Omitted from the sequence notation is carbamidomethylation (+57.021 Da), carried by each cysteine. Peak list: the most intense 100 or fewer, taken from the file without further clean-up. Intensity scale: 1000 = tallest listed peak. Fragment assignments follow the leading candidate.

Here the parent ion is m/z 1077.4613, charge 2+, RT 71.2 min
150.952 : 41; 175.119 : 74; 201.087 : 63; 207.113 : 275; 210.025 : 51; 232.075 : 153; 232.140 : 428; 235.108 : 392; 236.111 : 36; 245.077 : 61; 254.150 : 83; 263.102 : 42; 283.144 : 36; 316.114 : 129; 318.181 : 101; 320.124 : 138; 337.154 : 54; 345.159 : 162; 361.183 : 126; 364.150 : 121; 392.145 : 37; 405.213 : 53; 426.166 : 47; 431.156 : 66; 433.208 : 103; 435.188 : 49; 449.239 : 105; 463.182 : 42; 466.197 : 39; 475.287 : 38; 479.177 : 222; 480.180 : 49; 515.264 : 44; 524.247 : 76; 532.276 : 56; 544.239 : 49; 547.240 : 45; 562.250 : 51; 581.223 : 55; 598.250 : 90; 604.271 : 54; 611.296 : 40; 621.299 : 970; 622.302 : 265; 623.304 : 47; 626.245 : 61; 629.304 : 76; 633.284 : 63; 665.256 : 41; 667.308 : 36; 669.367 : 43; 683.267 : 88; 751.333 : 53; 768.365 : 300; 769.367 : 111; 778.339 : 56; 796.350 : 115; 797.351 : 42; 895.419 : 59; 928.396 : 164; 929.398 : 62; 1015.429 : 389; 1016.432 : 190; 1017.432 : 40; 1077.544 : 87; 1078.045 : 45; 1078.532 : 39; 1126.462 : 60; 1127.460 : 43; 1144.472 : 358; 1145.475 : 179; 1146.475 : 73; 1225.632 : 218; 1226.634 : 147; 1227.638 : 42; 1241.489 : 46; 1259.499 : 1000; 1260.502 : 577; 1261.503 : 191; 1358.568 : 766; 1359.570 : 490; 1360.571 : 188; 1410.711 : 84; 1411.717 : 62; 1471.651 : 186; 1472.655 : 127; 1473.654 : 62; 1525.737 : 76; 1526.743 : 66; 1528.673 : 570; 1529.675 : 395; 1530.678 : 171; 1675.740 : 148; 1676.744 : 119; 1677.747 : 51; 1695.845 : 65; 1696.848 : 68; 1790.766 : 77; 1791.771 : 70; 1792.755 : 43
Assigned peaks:
- 175.119: y1
- 232.140: y2
- 361.183: y3
- 524.247: y4
- 621.299: y5
- 768.365: y6
- 928.396: y7
- 1015.429: y8
- 1144.472: y9
- 1259.499: y10
- 1358.568: y11
- 1471.651: y12
- 1528.673: y13
- 1675.740: y14
- 1790.766: y15
- 235.108: b2
- 364.150: b3
- 479.177: b4
- 626.245: b5
- 683.267: b6
- 796.350: b7
- 895.419: b8
- 604.271: y5-NH3
- 1126.462: y9-H2O
- 1241.489: y10-H2O
- 665.256: b6-H2O
- 778.339: b7-H2O
- 207.113: a2
- 598.250: a5
- 201.087: internal AE
- 245.077: internal ED
- 263.102: internal DF
- 316.114: internal AED
- 318.181: internal FGL
- 320.124: internal DFG
- 392.145: internal EDF
- 433.208: internal DFGL
- 463.182: internal AEDF
- 236.111: b2 M+1
- 480.180: b4 M+1
- 622.302: y5 M+1
- 623.304: y5 M+2
- 769.367: y6 M+1
- 797.351: b7 M+1
- 929.398: y7 M+1
- 1016.432: y8 M+1
- 1017.432: y8 M+2
- 1127.460: y9-H2O M+1
- 1145.475: y9 M+1
- 1146.475: y9 M+2
- 1260.502: y10 M+1
- 1261.503: y10 M+2
- 1359.570: y11 M+1
- 1360.571: y11 M+2
- 1472.655: y12 M+1
- 1473.654: y12 M+2
- 1529.675: y13 M+1
- 1530.678: y13 M+2
- 1676.744: y14 M+1
- 1677.747: y14 M+2
- 1791.771: y15 M+1
Likeliest peptide: YAEDFGLVDESCFPYEGR - 99%
Chemical formula: C96H132N22O33S; Bond coverage: 16 of 17; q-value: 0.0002; Protein: Dipeptidyl peptidase 1 (PLOB_00032032, A0ABN8NXD8); Order not shown by the fragments: Y1-A2

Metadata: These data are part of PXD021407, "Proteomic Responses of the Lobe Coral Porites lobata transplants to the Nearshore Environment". Species: Porites lobata. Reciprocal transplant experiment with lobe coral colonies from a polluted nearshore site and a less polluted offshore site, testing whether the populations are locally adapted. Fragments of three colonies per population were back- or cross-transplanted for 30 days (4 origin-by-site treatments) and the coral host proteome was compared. Recorded for this sample: material: coral fragment; extract: host S9 post-mitochondrial protein fraction, tryptic digest. Proteins were subjected to digestion with trypsin. Note that the data were acquired on Q Exactive with HCD fragmentation.